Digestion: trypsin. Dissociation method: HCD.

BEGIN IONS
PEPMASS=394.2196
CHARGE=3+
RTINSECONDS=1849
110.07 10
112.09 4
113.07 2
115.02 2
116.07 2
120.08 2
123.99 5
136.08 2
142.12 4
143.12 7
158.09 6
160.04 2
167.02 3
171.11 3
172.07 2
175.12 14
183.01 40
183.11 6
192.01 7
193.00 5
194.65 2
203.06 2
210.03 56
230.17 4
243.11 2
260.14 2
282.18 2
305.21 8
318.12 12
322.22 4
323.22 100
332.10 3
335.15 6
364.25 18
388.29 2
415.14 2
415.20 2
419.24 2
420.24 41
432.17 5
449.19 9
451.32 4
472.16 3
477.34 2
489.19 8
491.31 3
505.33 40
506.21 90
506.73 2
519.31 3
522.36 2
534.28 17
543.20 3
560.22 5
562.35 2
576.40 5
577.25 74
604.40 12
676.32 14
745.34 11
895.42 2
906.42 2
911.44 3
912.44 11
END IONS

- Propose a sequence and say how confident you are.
  (tmtpro)-LSVAGNC(cam)R (confident)

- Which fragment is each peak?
  - 112.09: imm. R-NH3
- 143.12: int(VA-CO)
- 158.09: y1-NH3+
- 171.11: int(VA)
- 172.07: int(GN)
- 175.12: y1+
- 243.11: int(AGN)
- 305.21: intact tag
- 318.12: y2-NH3+
- 332.10: int(GNC(cam))
- 335.15: y2+
- 432.17: y3-NH3+
- 449.19: y3+
- 477.34: a2+
- 489.19: y4-NH3+
- 505.33: b2+
- 506.21: y4+
- 560.22: y5-NH3+
- 576.40: a3+
- 577.25: y5+
- 604.40: b3+
- 676.32: y6+
- 745.34: y7-H2O+

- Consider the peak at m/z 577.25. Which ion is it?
  The signal at m/z 577.25 corresponds to y5+, namely the last 5 residues (AGNCR), charge 1+.

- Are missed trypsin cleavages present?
  The peptide contains none.

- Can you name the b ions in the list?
  b2 and b3.

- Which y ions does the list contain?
  y1, y2, y3, y4, y5 and y6.